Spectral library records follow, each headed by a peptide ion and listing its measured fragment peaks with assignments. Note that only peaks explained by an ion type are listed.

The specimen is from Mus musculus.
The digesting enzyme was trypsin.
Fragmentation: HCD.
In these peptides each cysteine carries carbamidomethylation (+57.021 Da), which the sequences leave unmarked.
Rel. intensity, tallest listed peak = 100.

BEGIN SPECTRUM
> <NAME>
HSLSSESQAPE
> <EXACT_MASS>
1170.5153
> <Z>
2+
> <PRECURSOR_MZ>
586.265
         m/z    abundance   assignment
======================================
       84.04            2     imm E-18
       86.10            7      imm L/I
      101.07            3        imm Q
      102.06            2        imm E
      110.07            6        imm H
      141.10            2 AP-28 internal
      148.06            2           y1
      169.10            2  AP internal
      198.09            2 SQ-18 internal
      216.10            2  SQ internal
      225.10            4           b2
      227.10            2        y2-18
      245.11          100           y2
      316.15            6           y3
      338.18            3           b3
      355.66            2      b7-18^2
      364.67            2         b7^2
      425.21            2           b4
      512.24            2           b5
      623.28            2        b6-18
      641.28            7           b6
      710.31            2        b7-18
      728.32            3           b7
      838.36            3        b8-18
      856.38            6           b8
      909.40            3        b9-18
      910.38            2        b9-17
      927.41           11           b9
END SPECTRUM
Assignment confidence: confident